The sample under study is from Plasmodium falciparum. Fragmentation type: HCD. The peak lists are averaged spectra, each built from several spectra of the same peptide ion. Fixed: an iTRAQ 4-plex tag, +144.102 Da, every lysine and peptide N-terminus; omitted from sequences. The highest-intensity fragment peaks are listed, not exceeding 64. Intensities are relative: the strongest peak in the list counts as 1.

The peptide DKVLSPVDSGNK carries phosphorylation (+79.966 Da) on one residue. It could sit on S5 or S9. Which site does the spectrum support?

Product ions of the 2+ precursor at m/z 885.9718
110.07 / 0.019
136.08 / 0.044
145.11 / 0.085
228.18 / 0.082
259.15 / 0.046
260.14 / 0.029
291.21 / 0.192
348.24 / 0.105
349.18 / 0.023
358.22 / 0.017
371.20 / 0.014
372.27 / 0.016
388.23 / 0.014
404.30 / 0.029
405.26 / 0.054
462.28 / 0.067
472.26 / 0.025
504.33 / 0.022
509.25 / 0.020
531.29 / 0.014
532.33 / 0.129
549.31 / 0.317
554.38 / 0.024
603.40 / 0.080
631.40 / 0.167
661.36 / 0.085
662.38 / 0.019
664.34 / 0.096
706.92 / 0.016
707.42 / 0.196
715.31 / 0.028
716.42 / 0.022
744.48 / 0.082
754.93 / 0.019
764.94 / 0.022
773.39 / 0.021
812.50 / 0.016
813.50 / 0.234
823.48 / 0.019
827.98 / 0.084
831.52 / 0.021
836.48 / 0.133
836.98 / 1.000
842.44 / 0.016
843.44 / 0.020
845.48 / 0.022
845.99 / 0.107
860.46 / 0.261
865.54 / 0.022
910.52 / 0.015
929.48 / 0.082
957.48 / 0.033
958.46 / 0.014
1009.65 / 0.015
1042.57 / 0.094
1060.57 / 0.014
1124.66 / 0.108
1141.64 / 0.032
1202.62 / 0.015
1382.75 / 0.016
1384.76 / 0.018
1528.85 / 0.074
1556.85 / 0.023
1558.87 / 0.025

The assignment to S5 agrees with y4 at 549.31, y5 at 664.34 and y7 at 860.46, while the assignment to S9 does not. Localized to S5: DKVLS[Phospho]PVDSGNK.

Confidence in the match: confident, 99%
Annotation:
145.11 whole tag
260.14 b1
291.21 y1
372.27 int(KV)
388.23 y2-NH3
405.26 y2
462.28 y3
504.33 a2
532.33 b2
549.31 y4
603.40 a3
631.40 b3
664.34 y5
707.42 y11-H3PO4(2+)
744.48 b4
813.50 b5-H3PO4
836.98 parent-H3PO4(2+)
842.44 y7-H2O
860.46 y7
929.48 y8-H3PO4
1042.57 y9-H3PO4
1124.66 b8-H3PO4
1141.64 y10-H3PO4
1382.75 b11-H3PO4